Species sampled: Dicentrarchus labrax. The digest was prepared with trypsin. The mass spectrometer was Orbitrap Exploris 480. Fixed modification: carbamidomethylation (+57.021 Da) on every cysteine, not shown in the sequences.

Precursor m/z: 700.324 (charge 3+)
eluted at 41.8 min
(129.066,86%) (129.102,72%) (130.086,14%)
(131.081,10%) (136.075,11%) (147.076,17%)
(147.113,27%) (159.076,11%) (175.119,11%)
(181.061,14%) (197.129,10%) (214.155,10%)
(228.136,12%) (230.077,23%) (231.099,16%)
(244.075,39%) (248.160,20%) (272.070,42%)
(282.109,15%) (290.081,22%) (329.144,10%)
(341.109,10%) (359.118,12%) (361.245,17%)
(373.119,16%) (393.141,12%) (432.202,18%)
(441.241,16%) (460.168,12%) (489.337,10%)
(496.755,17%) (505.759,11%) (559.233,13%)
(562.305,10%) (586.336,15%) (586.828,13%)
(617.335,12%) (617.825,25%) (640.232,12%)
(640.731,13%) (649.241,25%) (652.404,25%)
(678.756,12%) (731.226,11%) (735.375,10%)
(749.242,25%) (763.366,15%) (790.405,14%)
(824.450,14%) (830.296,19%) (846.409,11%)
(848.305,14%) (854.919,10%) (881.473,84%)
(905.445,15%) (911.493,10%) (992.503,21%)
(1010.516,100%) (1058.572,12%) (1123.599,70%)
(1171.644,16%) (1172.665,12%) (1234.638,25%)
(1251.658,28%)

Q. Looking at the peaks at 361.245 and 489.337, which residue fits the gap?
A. A gap of 128.092 fits lysine (K), residue mass 128.095.

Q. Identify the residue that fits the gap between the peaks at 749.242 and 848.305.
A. A difference of 99.063 is observed; it matches valine (V), residue mass 99.068.

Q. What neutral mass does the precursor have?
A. Multiplying (m/z − 1.00728) by 3 gives a neutral mass of 2097.950 Da.

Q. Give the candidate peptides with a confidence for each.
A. ECTEDNVQIEGGDYKLTK (confident)

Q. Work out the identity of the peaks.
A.
* 129.10 = y1-H2O
* 130.09 = y1-NH3
* 136.08 = imm. Y
* 147.11 = y1
* 228.14 = int. VQ
* 230.08 = int. DN
* 231.10 = int. TE
* 248.16 = y2
* 272.07 = b2-H2O
* 290.08 = b2
* 329.14 = int. DNV
* 341.11 = int. EDN-H2O
* 359.12 = int. EDN
* 361.25 = y3
* 373.12 = b3-H2O
* 393.14 = int. GGDY
* 441.24 = y8 2+
* 460.17 = int. TEDN
* 489.34 = y4
* 496.76 = y9-H2O 2+
* 505.76 = y9 2+
* 562.31 = y10 2+
* 617.34 = y11-H2O 2+
* 617.83 = y11-NH3 2+
* 652.40 = y5
* 731.23 = b6-H2O
* 749.24 = b6
* 790.41 = y14 2+
* 824.45 = y7
* 830.30 = b7-H2O
* 846.41 = y15-NH3 2+
* 848.31 = b7
* 854.92 = y15 2+
* 881.47 = y8
* 905.45 = y16 2+
* 992.50 = y9-H2O
* 1010.52 = y9
* 1123.60 = y10
* 1234.64 = y11-NH3
* 1251.66 = y11

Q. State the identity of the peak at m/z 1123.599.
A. The peak at m/z 1123.599 comes from y10, that is, the last 10 residues (IEGGDYKLTK), charge 1+.

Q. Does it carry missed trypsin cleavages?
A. The sequence shows 1: after K15.